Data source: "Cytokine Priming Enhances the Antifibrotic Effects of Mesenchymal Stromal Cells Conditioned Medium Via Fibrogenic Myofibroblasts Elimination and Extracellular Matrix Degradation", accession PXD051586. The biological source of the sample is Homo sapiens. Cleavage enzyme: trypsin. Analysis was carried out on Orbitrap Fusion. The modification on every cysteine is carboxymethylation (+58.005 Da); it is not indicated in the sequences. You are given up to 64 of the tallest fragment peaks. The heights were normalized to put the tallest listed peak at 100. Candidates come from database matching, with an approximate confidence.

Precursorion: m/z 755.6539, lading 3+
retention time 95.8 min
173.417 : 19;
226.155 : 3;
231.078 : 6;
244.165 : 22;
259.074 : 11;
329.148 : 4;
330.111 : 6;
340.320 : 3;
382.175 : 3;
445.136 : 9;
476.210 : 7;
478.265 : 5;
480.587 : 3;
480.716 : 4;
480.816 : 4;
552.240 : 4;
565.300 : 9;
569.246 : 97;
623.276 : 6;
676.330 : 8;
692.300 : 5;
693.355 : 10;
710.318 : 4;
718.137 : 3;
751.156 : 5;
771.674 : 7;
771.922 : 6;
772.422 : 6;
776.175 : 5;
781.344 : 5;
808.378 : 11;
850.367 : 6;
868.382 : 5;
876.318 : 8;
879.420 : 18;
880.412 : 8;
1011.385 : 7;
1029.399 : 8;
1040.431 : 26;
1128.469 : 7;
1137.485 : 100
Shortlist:
1. AAAN(deam)FFSASCVPCADQSSFPK	95%
Mods: deamidation on N4
Calculated monoisotopic mass: 2263.9402 Da
Share of listed intensity explained: 83%
Cleavages seen: 15 of 20
From protein: Serotransferrin (TF, Q29443)
Residues: 167-187
Stretches of unproven order: A1-N4, S18-F19, P20-K21
Peak annotations:
173.417 : 19 unknown;
226.155 : 3 y(2)-H2O;
231.078 : 6 PC-CO internal;
244.165 : 22 y(2);
259.074 : 11 PC internal;
329.148 : 4 b(4);
330.111 : 6 PCA internal;
340.320 : 3 unknown;
382.175 : 3 FFS internal;
445.136 : 9 PCAD internal;
476.210 : 7 b(5);
478.265 : 5 y(4);
480.587 : 3 unknown;
480.716 : 4 unknown;
480.816 : 4 unknown;
552.240 : 4 unknown;
565.300 : 9 y(5);
569.246 : 97 y(10)++;
623.276 : 6 b(6);
676.330 : 8 y(6)-NH3;
692.300 : 5 b(7)-H2O;
693.355 : 10 y(6);
710.318 : 4 b(7);
718.137 : 3 unknown;
751.156 : 5 unknown;
771.674 : 7 unknown;
771.922 : 6 unknown;
772.422 : 6 unknown;
776.175 : 5 unknown;
781.344 : 5 b(8);
808.378 : 11 y(7);
850.367 : 6 b(9)-H2O;
868.382 : 5 b(9);
876.318 : 8 unknown;
879.420 : 18 y(8);
880.412 : 8 unknown;
1011.385 : 7 b(10)-H2O;
1029.399 : 8 b(10);
1040.431 : 26 y(9);
1128.469 : 7 b(11);
1137.485 : 100 y(10)